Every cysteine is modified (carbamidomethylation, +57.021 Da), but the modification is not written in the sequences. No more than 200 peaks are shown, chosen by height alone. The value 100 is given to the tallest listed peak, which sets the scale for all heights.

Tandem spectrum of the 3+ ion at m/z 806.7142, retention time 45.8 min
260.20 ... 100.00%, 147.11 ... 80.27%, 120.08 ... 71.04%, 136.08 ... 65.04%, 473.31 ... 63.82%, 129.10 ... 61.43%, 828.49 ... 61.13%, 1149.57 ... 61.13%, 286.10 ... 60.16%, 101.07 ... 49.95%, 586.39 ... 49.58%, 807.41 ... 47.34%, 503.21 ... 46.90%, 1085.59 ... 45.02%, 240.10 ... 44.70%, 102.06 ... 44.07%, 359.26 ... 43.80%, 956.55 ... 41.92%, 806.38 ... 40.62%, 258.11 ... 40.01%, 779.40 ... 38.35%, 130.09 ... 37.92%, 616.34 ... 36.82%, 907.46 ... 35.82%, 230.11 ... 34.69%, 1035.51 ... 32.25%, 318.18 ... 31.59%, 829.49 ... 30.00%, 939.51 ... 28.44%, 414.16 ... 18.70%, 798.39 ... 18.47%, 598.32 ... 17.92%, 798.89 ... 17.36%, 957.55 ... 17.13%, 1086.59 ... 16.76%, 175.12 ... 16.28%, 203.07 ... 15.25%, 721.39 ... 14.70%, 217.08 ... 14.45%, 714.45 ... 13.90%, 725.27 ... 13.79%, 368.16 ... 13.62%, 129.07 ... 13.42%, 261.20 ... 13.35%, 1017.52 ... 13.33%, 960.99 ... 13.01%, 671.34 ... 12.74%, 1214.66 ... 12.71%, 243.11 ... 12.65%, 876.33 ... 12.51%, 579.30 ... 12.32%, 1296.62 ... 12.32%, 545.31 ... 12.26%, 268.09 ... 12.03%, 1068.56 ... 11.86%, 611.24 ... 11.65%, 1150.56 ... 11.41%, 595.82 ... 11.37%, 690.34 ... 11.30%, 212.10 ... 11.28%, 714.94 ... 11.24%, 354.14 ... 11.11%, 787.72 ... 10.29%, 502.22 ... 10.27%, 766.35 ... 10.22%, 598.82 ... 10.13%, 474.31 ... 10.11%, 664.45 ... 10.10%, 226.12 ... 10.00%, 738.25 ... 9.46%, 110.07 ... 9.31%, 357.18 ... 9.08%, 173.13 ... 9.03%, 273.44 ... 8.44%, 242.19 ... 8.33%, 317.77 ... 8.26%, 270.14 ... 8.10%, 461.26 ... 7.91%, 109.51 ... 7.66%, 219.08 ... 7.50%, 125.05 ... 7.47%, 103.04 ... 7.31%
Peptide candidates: {"DSTQAEEDLSEQEQNQLNVLK": 0.99}
Mods: none
Precursor error: +0.6 ppm
Source protein: Nitric oxide-associated protein 1 (NOA1, Q8NC60)
Species: Homo sapiens
Neutral mass: 2417.121 Da
Order not shown by the fragments: D1-S2, T3-A5, E6-D8, L9-Q12
Fragment ions: [(260.20, "y2"), (147.11, "y1"), (473.31, "y4"), (129.10, "y1-H2O"), (828.49, "y7"), (286.10, "b3-H2O"), (101.07, "immonium Q"), (586.39, "y5"), (503.21, "b5"), (1085.59, "y9"), (240.10, "int. EQ-H2O"), (102.06, "immonium E"), (359.26, "y3"), (956.55, "y8"), (258.11, "int. EQ"), (130.09, "y1-NH3"), (230.11, "int. TQ"), (829.49, "y7 13C"), (939.51, "y8-NH3"), (414.16, "b4-H2O"), (598.32, "y10-H2O++"), (957.55, "y8 13C"), (1086.59, "y9 13C"), (203.07, "b2"), (217.08, "int. SE"), (714.45, "y6"), (261.20, "y2 13C"), (243.11, "int. QN"), (876.33, "b8"), (1068.56, "y9-NH3"), (212.10, "int. TQ-H2O"), (598.82, "y10-NH3++"), (242.19, "y2-H2O")]

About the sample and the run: Source species: Homo sapiens. HEK293T cells transfected with V5-tagged FIH, PHD3 or empty vector, treated with DMOG or untreated; anti-V5 immunoprecipitation, tryptic digestion, LC-MS/MS on Q Exactive (HCD), MaxQuant label-free quantification. Recorded for this sample: strain: HEK293T; medium: DMEM with 10% fetal calf serum and 2 mM glutamine; method: Q Exactive, HCD, label-free. Proteolytic enzyme: trypsin. MS2 fragmentation method: HCD.